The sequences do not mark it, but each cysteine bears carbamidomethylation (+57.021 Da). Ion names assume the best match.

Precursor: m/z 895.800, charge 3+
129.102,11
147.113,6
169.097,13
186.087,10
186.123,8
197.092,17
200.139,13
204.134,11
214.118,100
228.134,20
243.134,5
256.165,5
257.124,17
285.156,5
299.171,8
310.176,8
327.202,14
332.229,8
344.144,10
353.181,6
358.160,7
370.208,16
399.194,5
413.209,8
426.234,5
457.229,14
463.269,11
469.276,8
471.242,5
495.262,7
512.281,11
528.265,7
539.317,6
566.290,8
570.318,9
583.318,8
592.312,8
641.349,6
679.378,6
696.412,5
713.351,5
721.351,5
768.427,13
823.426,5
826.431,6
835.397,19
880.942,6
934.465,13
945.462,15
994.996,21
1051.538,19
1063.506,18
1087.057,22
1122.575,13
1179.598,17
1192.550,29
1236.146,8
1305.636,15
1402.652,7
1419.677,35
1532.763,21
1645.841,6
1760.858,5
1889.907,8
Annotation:
ion	m/z
b2	214.118
b3	327.202
b5	512.281
b6	583.318
y12-H2O	1402.652
b2-NH3	197.092
b3-NH3	310.176
b6-NH3	566.290
b7-NH3	679.378
a2	186.123
int(AAL)	256.165
int(NAA)	257.124
int(INA)	299.171
int(VED)	344.144
int(EDI)	358.160
int(INAA)	370.208
int(LVED)	457.229
int(EDII)	471.242
Suggested sequence: VNINAALVEDIINLEEVNEEMKSV
Est. probability: 60%
Close rivals: anything else, 40%
Neutral mass: 2684.378 Da

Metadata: Source organism: Homo sapiens. Precursor fragmentation: HCD.